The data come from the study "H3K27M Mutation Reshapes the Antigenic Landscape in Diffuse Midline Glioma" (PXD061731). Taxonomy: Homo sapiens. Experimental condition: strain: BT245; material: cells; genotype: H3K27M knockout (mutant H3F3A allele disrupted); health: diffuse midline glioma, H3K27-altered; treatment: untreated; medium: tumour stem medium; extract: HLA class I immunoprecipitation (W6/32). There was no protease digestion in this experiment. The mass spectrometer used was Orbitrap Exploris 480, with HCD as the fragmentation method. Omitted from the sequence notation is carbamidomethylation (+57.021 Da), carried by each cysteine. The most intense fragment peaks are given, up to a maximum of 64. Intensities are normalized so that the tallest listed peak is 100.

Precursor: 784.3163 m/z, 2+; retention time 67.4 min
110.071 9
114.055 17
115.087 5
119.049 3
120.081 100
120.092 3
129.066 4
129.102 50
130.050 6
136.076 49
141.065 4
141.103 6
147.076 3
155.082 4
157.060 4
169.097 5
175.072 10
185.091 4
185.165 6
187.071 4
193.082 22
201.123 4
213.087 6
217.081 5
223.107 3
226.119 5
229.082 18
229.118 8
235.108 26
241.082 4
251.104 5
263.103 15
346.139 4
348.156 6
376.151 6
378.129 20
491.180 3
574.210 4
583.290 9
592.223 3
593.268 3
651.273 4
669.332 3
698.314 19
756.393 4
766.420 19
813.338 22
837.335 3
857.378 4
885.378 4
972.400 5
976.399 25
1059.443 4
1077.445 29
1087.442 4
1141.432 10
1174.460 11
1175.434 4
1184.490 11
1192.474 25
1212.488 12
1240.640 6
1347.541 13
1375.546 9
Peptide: [Acetyl]-ADFDTYDDRAYSS
Estimated probability: 99%
Chemical formula: C67H90N16O28
Precursor error: +4.5 ppm
Explained intensity: 69%
Bonds covered: 11 of 12
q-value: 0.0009
Neutral mass: 1566.618 Da
Order not fixed by the main ion series: none
Assignments: 120.081 (imm(F)); 136.076 (imm(Y)); 1077.445 (y_9); 235.108 (int AY); 1192.474 (y_10); 976.399 (y_8); 193.082 (y_2); 813.338 (y_7); 378.129 (int DFD); 698.314 (y_6); 229.082 (b_2); 114.055 (b_1); 263.103 (int DF); 1212.488 (b_10); 1174.460 (y_10-H2O); 1184.490 (a_10); 175.072 (y_2-H2O); 1141.432 (b_9); 1375.546 (b_11); 583.290 (y_5); 348.156 (a_3); 376.151 (b_3); 217.081 (int DT); 251.104 (int YS); 1059.443 (y_9-H2O); 1175.434 (y_10-NH3); 574.210 (b_5-H2O); 592.223 (b_5); 491.180 (b_4); 223.107 (int YS-CO)